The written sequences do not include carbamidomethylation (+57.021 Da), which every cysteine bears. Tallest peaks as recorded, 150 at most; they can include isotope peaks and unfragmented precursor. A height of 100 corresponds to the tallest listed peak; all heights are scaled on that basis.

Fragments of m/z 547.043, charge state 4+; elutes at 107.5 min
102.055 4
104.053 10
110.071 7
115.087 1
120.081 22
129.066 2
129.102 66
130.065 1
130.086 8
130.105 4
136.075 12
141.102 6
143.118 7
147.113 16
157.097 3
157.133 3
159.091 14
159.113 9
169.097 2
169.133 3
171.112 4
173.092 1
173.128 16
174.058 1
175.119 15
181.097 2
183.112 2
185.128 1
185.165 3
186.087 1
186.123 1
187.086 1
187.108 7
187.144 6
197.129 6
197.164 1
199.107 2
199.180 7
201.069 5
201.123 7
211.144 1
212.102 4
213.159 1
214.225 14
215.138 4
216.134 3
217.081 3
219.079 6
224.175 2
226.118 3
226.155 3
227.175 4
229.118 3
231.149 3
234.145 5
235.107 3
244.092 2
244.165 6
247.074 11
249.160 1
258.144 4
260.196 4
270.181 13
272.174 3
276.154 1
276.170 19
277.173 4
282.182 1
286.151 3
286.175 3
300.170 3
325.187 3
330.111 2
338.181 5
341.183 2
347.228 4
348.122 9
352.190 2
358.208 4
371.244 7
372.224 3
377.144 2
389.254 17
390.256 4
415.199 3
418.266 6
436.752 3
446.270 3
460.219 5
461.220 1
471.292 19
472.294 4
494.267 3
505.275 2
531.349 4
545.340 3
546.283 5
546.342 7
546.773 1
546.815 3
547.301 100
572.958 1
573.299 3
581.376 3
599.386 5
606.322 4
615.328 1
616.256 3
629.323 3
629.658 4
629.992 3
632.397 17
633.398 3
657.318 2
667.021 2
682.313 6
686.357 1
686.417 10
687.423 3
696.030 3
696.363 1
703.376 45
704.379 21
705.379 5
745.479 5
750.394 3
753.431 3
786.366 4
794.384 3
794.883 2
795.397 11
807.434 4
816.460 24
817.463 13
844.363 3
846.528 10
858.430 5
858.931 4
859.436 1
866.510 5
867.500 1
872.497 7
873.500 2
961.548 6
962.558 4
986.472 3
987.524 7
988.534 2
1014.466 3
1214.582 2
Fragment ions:
m/z 102.06: E immonium
m/z 129.10: y1-H2O
m/z 130.09: y1-NH3
m/z 130.11: y1-H2O iso1
m/z 147.11: y1
m/z 159.09: W immonium
m/z 159.11: a2
m/z 169.10: b2-H2O
m/z 187.11: b2
m/z 260.20: y2
m/z 282.18: b3-H2O
m/z 436.75: y7++
m/z 471.29: y4
m/z 472.29: y4 iso1
m/z 494.27: y8++
m/z 599.39: y5
m/z 606.32: y10-H2O++
m/z 615.33: y10++
m/z 629.32: y16+++
m/z 629.66: y16+++ iso1
m/z 629.99: y16+++ iso2
m/z 667.02: y17+++
m/z 686.42: y6
m/z 687.42: y6 iso1
m/z 696.03: y18+++
m/z 696.36: y18+++ iso1
m/z 794.38: y13++
m/z 794.88: y13++ iso1
m/z 858.43: y14++
m/z 858.93: y14++ iso1
m/z 859.44: y14++ iso2
m/z 872.50: y7
m/z 873.50: y7 iso1
m/z 987.52: y8
m/z 988.53: y8 iso1
Candidate peptides:
1) VSIGIKNEDELDWSKPNIK [99%]
Formula: C97H157N25O32; Theoretical neutral mass: 2184.1426 Da; Share of listed intensity explained: 25%; Backbone bonds with an ion: 13 of 18; Precursor neutral mass: 2184.143 Da; Residues the ladder does not order: G4-I5, N7-D9, E10-L11, P16-N17

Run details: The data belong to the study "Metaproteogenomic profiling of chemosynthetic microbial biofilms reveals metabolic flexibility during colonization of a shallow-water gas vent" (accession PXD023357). Conditions of this sample: organism: microbial mat metagenome (Epsilon- and Gammaproteobacteria); material: filamentous microbial biofilm; setting: shallow-water marine gas vent, about 3 m depth; extract: total protein, Laemmli buffer and urea, in-gel trypsin digest; method: label-free nanoLC-MS/MS, C18, Q Exactive HF, data-dependent acquisition. The proteins underwent trypsin digestion.